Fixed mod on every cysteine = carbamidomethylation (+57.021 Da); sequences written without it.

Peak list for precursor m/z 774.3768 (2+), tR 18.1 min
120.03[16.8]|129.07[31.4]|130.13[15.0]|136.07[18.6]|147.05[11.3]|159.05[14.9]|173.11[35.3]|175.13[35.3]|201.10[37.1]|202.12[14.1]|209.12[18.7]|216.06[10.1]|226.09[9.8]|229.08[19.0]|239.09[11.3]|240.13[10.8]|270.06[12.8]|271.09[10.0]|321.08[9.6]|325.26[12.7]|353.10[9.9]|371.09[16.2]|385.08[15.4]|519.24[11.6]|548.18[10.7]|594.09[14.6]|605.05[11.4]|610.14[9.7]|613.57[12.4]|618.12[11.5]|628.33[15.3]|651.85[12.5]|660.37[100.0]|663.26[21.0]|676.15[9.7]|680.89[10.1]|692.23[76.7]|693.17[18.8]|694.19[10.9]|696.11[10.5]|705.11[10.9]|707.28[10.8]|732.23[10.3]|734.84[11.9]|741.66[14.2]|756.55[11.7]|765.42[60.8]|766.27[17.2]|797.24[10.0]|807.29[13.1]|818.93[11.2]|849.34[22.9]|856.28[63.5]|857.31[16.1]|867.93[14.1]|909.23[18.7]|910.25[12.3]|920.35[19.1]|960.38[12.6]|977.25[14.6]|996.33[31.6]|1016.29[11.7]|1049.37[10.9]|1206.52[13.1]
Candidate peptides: {"LDRNEIDSGLMER": 0.99}
Mods: none
Calculated mass: 1546.7410 Da
Precursor error: -1.2 ppm
Intensity explained: 43%
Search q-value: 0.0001
Protein match: BcDNA.LD23634 (BcDNA.LD23634, Q9V3Y5)
Position in protein: 911-923
Taxon: Drosophila melanogaster
Measured neutral mass: 1546.739 Da
Peaks accounted for:
- y1, 175.13
- a2, 201.10
- b2, 229.08
- b3, 385.08
- y4, 548.18
- b5-H2O, 610.14
- b5, 628.33
- y11^2, 660.37
- y6, 692.23
- y6 isotope, 693.17
- precursor-H2O^2, 765.42
- y7, 807.29
- b7, 856.28
- b7 isotope, 857.31
- y8, 920.35
- y9, 1049.37

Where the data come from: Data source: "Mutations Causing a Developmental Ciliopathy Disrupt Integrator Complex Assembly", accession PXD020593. Species in the dataset: Drosophila melanogaster and Homo sapiens. The sample: strain: S2. Enzymatic digestion was performed using trypsin. Instrument = Orbitrap Fusion. Low-resolution MS/MS; allow 0.5 m/z on fragment masses.